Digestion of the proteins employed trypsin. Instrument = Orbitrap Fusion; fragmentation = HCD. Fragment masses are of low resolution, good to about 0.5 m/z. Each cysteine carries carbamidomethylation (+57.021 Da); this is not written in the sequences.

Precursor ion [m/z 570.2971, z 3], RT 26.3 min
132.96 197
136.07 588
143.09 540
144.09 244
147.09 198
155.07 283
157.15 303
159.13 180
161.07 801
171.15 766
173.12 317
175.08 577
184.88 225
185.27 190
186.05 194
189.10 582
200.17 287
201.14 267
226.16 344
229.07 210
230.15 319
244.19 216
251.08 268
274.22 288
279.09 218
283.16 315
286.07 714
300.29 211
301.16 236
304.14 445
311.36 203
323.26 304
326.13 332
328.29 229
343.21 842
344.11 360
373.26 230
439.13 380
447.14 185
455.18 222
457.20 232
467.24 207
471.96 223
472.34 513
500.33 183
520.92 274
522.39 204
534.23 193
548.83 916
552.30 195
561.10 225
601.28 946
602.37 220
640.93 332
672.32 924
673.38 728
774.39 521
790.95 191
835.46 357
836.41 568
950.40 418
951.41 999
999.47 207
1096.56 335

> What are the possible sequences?
GAATQPSPPKPVGGESTK [very high, 99%]

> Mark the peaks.
mz,ion
548.83,y11++
774.39,y8
1096.56,y11
640.93,y13++
283.16,b4-H2O
200.17,b3
301.16,b4
999.47,y10
147.09,y1
790.95,y16++
447.14,y4-NH3
500.33,y10++

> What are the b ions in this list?
b3 and b4.

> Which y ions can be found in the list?
y1, y8, y10, y11, y13 and y16.

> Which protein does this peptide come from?
Uncharacterized protein (AB1Y20_016558, A0AB34IDW2), residues 1029 to 1046.